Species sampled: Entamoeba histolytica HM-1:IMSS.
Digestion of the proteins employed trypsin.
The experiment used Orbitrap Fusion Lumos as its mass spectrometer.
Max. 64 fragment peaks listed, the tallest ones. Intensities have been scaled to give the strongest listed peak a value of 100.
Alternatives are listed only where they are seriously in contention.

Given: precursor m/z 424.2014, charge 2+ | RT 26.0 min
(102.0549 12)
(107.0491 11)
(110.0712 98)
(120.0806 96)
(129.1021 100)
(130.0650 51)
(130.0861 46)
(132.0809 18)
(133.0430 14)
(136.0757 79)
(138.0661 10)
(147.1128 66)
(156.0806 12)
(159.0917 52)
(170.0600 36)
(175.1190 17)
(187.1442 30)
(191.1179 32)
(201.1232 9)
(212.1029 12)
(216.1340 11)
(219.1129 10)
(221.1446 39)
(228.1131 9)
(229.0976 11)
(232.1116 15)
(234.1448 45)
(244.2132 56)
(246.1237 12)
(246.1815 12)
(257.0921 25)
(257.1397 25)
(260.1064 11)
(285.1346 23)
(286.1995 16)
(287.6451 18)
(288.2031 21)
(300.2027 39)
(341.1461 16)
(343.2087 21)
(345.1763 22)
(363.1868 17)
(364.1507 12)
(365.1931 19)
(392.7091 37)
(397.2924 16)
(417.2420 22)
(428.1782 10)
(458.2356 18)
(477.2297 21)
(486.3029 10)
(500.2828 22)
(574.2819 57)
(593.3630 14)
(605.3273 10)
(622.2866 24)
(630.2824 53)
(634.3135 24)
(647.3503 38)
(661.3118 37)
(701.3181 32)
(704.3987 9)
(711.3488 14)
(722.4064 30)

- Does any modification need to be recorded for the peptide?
  No.

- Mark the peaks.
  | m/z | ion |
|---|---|
| 147.1128 | y1 +K |
| 234.1448 | y2 +S |
| 363.1868 | y3 +E |
| 477.2297 | y4 +N |
| 574.2819 | y5 +P |
| 287.6451 | y5++ |
| 661.3118 | y6 +S |
| 129.1021 | y1-H2O |
| 130.0861 | y1-NH3 |
| 216.1340 | y2-H2O |
| 345.1763 | y3-H2O |
| 246.1237 | a2 |
| 341.1461 | int. PNE |
| 428.1782 | int. SPNE |
| 102.0549 | immonium E |
| 159.0917 | immonium W |

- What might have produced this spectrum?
  WSPNESK
Confidence in the match: confident, 99%

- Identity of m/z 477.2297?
  m/z 477.2297, ion y4, the last 4 residues (NESK), charge 1+.

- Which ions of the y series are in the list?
  y1, y2, y3, y4, y5 and y6.

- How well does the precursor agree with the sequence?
  We calculate m/z 424.2009, so the error is +1.3 ppm.

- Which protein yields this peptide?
  Actin-related protein 2/3 complex subunit (EHI_094120, C4LYJ9), residues 107 to 113 (shared; other genes: 1).